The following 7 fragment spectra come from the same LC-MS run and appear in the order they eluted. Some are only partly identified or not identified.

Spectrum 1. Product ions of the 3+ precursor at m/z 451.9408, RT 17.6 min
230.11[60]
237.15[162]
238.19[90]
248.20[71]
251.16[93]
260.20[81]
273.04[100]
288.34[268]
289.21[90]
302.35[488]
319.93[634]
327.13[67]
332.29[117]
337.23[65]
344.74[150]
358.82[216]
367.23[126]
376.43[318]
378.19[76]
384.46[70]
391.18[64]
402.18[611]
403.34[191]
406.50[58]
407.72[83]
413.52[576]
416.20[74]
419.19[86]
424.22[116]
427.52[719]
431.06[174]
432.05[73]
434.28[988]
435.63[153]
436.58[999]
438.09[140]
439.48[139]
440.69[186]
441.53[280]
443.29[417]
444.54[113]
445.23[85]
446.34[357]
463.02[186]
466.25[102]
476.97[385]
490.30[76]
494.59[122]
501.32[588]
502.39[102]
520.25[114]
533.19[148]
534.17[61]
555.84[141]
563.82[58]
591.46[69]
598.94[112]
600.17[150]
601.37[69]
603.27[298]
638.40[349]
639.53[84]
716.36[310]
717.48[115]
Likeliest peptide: (+229.16)-HVHLHVLGGR (0.99)
Explained peaks: 251.16: y(5)++ or y(7)+++; 302.35: b(3)++; 319.93: y(6)++; 358.82: b(4)++; 367.23: b(1); 376.43: y(7)++; 402.18: y(4); 403.34: y(4) iso1; 427.52: b(5)++; 466.25: b(2); 476.97: b(6)++; 501.32: y(5); 502.39: y(5) iso1; 533.19: b(7)++; 603.27: b(3); 638.40: y(6); 639.53: y(6) iso1; 716.36: b(4); 717.48: b(4) iso1

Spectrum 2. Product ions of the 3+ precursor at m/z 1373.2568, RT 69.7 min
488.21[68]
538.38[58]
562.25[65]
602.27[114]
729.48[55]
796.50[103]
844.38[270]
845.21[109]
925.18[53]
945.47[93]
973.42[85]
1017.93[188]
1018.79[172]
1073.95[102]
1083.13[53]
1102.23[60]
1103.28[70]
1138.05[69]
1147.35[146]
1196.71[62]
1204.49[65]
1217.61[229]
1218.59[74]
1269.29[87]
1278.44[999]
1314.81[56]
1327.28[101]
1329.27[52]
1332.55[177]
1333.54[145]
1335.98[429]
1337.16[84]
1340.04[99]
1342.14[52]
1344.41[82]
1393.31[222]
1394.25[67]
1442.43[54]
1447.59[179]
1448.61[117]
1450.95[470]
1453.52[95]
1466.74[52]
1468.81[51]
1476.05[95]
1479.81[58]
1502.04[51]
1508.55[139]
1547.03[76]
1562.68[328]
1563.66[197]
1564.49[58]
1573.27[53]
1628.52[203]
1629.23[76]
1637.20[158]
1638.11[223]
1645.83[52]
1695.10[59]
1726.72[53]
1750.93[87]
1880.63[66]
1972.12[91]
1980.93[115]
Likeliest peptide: unidentified

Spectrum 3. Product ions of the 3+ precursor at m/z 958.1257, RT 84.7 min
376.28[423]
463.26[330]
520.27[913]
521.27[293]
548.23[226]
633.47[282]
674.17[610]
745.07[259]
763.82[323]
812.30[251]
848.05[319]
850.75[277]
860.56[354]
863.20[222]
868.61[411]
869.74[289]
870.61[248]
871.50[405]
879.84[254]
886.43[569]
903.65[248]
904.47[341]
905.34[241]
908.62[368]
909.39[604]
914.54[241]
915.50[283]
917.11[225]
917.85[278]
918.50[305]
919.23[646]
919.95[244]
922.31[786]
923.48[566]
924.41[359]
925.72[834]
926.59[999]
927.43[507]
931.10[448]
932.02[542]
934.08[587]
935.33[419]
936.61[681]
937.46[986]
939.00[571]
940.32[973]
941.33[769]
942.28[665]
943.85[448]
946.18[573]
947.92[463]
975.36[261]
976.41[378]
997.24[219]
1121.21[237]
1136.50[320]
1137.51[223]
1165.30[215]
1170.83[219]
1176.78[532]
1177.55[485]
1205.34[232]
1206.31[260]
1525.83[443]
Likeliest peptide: (+229.16)-DK(+42.01)STNC(+57.02)FGDNDPIDVC(+57.02)EIGSK(+229.16) isolated at M+1 (0.98)
Explained peaks: 376.28: y(1); 463.26: y(2); 520.27: y(3); 521.27: y(3) iso1; 633.47: y(4); 674.17: y(10)++; 763.82: b(11)++; 812.30: b(12)++; 868.61: b(13)++; 917.11: b(14)-H2O++; 922.31: y(6); 923.48: y(6) iso1; 925.72: b(14)++; 947.92: y(15)++; 975.36: b(15)++; 1136.50: y(8); 1137.51: y(8) iso1; 1176.78: b(18)++; 1205.34: b(19)++

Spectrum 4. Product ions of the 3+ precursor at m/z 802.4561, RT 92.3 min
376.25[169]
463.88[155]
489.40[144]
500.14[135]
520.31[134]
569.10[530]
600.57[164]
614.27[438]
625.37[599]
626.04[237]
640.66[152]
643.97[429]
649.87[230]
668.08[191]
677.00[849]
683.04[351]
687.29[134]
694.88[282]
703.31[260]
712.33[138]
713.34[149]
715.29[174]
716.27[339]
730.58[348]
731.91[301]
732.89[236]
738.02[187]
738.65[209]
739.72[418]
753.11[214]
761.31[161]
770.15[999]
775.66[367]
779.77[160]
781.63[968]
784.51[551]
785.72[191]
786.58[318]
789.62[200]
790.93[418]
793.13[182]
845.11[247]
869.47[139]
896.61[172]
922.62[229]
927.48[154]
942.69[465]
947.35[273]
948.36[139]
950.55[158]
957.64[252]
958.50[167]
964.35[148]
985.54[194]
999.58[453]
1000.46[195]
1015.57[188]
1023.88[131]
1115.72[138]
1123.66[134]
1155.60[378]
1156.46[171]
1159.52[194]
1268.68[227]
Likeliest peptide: (+229.16)-VGIDTPDIDIHGPEGK(+42.01)LK(+229.16) isolated at M+1 (0.99)
Explained peaks: 376.25: y(1); 489.40: y(2); 614.27: b(4); 625.37: y(9)++; 677.00: b(17)+++; 683.04: y(10)++; 703.31: b(11)++; 715.29: b(5); 716.27: y(4); 731.91: b(12)++; 739.72: y(11)++; 845.11: b(14)++; 927.48: b(7); 942.69: y(6); 999.58: y(7); 1000.46: y(7) iso1; 1155.60: b(9); 1156.46: b(9) iso1; 1268.68: b(10)

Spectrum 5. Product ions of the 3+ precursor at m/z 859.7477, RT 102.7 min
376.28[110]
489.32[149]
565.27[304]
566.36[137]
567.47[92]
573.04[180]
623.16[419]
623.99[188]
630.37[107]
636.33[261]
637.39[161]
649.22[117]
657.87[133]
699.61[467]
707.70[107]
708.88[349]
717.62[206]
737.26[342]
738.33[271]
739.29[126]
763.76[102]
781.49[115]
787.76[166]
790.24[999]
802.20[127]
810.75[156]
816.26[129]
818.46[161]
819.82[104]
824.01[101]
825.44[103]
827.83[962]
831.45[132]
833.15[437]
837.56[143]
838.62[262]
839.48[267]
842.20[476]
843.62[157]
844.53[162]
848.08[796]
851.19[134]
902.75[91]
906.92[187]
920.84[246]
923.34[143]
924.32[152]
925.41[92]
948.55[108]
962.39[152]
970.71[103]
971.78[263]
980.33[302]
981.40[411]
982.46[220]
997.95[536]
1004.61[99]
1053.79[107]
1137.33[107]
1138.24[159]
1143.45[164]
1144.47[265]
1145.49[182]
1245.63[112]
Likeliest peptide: (+229.16)-LVTSPCCIVTSTYGWTANM(+15.99)ER (0.90)
Explained peaks: 565.27: y(4); 566.36: y(4) iso1; 623.16: y(10)++; 630.37: b(4); 636.33: y(5); 708.88: b(12)-H2O++; 737.26: y(6); 827.83: b(14)++; 920.84: b(15)++; 923.34: y(7); 962.39: y(8)-H2O or b(16)-H2O++; 971.78: b(16)++; 980.33: y(8); 997.95: b(17)-H2O++; 1143.45: y(9)

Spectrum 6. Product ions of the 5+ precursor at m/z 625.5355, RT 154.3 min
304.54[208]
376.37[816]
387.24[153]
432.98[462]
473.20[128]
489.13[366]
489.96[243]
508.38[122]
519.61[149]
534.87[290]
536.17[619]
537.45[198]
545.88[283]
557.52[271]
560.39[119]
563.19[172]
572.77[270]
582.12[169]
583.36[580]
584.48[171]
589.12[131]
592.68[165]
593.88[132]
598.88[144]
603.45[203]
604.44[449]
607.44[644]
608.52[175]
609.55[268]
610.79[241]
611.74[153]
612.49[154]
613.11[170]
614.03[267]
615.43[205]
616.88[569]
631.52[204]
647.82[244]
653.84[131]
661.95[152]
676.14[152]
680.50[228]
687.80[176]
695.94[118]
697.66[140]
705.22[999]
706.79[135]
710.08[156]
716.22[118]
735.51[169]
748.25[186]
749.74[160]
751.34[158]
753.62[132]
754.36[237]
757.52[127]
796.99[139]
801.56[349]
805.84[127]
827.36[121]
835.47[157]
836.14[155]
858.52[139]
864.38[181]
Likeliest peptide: (+229.16)-SC(+57.02)NC(+57.02)LLLK(+42.01)VNQIGSVTESLQAC(+57.02)K(+229.16) isolated at M+1 (0.98)
Explained peaks: 376.37: y(1); 536.17: y(2); 583.36: y(8)++; 607.44: y(3); 608.52: y(3) iso1; 705.22: y(11)++; 735.51: y(4); 751.34: b(4); 801.56: b(11)++; 864.38: b(5)

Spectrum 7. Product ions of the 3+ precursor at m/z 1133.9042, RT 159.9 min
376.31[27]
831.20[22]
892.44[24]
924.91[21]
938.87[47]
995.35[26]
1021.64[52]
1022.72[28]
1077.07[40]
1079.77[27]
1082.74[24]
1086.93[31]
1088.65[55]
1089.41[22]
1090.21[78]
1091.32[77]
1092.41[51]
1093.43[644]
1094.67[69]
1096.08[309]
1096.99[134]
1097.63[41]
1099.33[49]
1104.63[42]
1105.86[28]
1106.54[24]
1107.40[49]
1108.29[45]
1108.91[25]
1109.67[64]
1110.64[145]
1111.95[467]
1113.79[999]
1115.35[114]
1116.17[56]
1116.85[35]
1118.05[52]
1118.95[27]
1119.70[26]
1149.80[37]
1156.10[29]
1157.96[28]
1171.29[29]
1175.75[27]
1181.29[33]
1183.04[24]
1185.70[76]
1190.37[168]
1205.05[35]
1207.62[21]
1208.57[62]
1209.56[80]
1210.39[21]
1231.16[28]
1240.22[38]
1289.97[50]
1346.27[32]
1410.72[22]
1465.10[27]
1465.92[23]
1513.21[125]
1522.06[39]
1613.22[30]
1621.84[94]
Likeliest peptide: (+229.16)-QLYEEEIRELQSQISDTSVVLSMDNSR isolated at M+1 (0.35) / (+229.16)-QLYEEEIRELQ(+0.98)SQISDTSVVLSMDNSR (0.25) / (+229.16)-QLYEEEIRELQSQ(+0.98)ISDTSVVLSMDNSR (0.20)
Explained peaks (first sequence): 376.31: y(3); 892.44: b(5); 1021.64: b(6); 1022.72: b(6) iso1; 1096.08: b(16)++; 1107.40: y(10); 1190.37: b(18)++; 1208.57: y(11); 1410.72: y(13); 1513.21: y(26)-NH3++

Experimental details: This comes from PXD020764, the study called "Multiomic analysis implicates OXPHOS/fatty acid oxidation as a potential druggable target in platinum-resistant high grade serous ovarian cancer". This sample is of Homo sapiens origin. Digestion of the proteins employed trypsin. Instrument and fragmentation method: Orbitrap Fusion, CID. Fragment m/z values are accurate only to about 0.5.